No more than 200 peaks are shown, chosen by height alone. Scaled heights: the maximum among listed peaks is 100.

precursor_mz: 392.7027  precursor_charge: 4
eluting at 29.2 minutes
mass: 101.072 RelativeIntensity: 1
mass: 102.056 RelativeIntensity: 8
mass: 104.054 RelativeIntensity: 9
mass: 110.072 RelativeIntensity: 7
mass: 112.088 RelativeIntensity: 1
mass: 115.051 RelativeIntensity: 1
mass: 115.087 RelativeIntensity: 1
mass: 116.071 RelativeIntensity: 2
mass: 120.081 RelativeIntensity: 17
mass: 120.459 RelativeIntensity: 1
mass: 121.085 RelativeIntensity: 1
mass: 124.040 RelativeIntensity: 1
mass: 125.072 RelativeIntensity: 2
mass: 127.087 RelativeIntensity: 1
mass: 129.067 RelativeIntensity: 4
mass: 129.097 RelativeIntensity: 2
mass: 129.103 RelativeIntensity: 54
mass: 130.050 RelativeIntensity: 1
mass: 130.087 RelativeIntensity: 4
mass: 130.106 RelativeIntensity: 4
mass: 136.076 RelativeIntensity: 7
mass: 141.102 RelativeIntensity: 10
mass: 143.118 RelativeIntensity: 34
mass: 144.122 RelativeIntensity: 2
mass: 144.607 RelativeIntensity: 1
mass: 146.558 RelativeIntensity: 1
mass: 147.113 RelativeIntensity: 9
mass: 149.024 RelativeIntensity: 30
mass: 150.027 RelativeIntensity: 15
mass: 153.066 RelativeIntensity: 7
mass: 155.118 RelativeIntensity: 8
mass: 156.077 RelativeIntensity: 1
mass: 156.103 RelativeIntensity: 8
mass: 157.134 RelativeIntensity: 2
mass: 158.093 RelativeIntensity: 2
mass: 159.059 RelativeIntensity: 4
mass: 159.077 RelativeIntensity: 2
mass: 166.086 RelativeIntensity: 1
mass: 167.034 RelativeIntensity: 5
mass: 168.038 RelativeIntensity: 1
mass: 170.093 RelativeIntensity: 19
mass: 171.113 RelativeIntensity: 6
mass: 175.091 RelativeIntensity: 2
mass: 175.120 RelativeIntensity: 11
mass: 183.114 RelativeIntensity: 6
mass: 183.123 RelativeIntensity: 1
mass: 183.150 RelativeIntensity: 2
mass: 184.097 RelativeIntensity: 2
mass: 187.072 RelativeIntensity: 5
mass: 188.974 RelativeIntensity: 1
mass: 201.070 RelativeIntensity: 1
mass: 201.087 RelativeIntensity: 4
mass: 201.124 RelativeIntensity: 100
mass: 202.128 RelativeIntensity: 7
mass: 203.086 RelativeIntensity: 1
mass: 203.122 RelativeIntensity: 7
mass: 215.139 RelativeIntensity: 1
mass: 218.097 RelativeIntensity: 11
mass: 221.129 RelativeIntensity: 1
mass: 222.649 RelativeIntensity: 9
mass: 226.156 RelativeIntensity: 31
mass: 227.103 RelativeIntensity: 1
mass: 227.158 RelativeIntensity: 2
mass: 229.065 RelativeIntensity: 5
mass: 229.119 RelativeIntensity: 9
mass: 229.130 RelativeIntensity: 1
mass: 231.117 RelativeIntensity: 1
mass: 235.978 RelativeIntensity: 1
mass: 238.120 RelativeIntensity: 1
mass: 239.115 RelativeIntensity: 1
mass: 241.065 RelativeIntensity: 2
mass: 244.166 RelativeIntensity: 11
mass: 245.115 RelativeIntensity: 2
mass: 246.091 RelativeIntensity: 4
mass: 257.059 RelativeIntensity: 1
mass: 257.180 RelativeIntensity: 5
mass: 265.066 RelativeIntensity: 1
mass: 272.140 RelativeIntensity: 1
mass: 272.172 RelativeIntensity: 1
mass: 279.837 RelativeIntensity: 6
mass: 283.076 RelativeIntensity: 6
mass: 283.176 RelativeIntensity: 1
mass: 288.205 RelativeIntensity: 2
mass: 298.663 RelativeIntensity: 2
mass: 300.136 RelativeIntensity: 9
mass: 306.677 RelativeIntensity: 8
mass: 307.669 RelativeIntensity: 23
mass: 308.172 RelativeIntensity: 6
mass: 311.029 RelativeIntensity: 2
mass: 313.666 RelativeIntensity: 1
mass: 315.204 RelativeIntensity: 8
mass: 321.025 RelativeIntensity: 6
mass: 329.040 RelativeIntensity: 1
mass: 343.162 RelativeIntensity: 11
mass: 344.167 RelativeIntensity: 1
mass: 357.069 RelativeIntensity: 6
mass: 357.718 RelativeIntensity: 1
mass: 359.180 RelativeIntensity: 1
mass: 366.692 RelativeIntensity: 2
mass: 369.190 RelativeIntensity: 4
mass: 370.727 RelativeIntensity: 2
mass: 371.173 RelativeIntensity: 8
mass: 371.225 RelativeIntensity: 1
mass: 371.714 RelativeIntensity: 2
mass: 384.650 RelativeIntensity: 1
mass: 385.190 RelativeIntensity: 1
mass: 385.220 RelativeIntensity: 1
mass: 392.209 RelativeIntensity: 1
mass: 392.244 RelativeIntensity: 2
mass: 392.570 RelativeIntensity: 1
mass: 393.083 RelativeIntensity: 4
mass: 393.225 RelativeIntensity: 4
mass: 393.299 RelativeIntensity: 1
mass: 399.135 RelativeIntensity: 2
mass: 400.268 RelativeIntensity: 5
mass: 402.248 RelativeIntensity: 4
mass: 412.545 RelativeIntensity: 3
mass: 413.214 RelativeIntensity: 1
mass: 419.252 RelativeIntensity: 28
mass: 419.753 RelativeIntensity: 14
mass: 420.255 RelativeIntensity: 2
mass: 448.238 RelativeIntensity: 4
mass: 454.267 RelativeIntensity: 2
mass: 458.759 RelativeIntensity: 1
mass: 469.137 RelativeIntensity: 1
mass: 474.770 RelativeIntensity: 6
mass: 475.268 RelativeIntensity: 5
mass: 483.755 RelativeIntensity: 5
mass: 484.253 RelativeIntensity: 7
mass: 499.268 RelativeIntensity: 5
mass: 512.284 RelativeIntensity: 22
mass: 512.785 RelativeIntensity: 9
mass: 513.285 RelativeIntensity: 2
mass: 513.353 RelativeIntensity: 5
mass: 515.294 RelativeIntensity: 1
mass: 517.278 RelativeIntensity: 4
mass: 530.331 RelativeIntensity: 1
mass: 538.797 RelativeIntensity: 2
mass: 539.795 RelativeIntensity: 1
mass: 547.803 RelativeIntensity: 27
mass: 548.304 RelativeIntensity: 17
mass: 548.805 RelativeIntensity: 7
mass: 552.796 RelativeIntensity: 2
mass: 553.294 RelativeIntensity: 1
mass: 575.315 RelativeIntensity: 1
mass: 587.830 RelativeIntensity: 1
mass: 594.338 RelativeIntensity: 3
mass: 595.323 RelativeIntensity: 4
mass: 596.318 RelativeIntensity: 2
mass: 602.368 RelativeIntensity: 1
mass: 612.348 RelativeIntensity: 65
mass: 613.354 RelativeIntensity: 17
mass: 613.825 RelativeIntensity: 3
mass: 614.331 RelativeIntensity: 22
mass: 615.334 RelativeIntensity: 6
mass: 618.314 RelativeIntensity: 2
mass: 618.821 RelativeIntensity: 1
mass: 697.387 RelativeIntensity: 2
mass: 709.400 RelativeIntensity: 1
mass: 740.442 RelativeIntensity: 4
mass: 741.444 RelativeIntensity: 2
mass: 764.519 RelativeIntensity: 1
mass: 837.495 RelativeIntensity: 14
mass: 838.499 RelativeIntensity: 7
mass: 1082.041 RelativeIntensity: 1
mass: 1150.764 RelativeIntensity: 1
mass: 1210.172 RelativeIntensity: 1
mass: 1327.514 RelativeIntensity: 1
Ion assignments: a2 = 201.124, y5 = 612.348, y1-H2O = 129.103, y2-H2O = 226.156, y7 2+ = 419.252, y10 2+ = 547.803, y9 2+ = 512.284, y10 2+ isotope = 548.304, y5 isotope = 613.354, y7 = 837.495, y7 2+ isotope = 419.753, b3 = 343.162, y2 = 244.166, internal-NM-CO = 218.097, imm. M = 104.054, y9 2+ isotope = 512.785, b2 = 229.119, y1 = 147.113, y5 2+ = 306.677, imm. E = 102.056, y10 2+ 2nd isotope = 548.805, a2 isotope = 202.128, y7 isotope = 838.499, y7 3+ = 279.837, y8-H2O 2+ = 474.770, internal-GE = 187.072, y3 = 400.268, y8-H2O 2+ isotope = 475.268, y1-NH3 = 130.087, y5-NH3 = 595.323, internal-NM = 246.091, internal-PDR = 369.190, y1-H2O isotope = 130.106, y6 = 740.442, internal-AG = 129.067, y5-H2O = 594.338, y9 2+ 2nd isotope = 513.285, y6 2+ = 370.727, y2-H2O isotope = 227.158, internal-GE-CO = 159.077, y6 isotope = 741.444, internal-MA-CO = 175.091, y7 2+ 2nd isotope = 420.255, y10-H2O 2+ = 538.797, y4 = 515.294, internal-EP = 227.103, internal-MA = 203.086, b3 isotope = 344.167, internal-AG-CO = 101.072, imm. R-NH3 = 112.088, y6 2+ isotope = 371.225
Interpretation: DINMAGEPKPDRPK
Est. probability: 0.99
Formula: C66H110N20O22S
Theoretical neutral mass: 1566.7824 Da
Matched intensity: 55%
Cleavages seen: 11 of 13
Protein: RNA-binding protein Raly (RALY, Q9UKM9)
Residues: 86-99
Taxon: Homo sapiens
Order not fixed by the main ion series: D1-I2, G6-E7

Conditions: Organism(s): Homo sapiens. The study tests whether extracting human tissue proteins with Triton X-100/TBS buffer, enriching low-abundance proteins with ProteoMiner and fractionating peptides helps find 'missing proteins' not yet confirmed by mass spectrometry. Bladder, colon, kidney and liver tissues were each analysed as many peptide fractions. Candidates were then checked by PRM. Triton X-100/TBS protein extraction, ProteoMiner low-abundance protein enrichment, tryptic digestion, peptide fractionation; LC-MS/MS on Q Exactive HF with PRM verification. Sample conditions: material: bladder tissue; method: LC-MS/MS, Q Exactive HF. MS/MS fragmentation: HCD.